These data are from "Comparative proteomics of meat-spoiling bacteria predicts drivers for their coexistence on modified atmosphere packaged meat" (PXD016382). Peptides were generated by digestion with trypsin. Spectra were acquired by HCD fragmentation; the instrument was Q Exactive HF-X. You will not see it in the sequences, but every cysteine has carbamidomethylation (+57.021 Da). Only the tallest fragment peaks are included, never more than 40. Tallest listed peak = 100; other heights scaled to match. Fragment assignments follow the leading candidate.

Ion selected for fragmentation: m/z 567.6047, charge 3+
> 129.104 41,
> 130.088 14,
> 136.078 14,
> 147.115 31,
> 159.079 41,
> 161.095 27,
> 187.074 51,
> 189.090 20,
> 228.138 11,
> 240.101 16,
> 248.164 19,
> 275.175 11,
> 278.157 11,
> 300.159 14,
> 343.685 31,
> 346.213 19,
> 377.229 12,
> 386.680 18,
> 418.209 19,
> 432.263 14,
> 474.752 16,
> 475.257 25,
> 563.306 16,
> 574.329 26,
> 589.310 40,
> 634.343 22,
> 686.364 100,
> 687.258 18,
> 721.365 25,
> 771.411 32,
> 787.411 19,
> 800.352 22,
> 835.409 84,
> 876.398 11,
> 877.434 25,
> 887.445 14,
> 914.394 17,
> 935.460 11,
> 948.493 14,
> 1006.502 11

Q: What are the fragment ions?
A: {"y6": 686.36, "y1-H2O": 129.10, "y5": 589.31, "y6 2+": 343.69, "y1": 147.12, "a2": 161.10, "b8": 800.35, "b2": 189.09, "y7": 787.41, "b7": 687.26, "b9": 914.39, "y1-NH3": 130.09, "y3": 377.23, "y2": 278.16}

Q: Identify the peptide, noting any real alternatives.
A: TSGSHGCINTPPDVMK - near certain
Probably mixed in: DAINM[Oxidation]VEAGAK/2 at m/z 567.79, with b2 187.07, y3 275.18, b3 300.16, y4 346.21, y5 475.26, y6 574.33, y7 721.37, y8 835.41, y9 948.49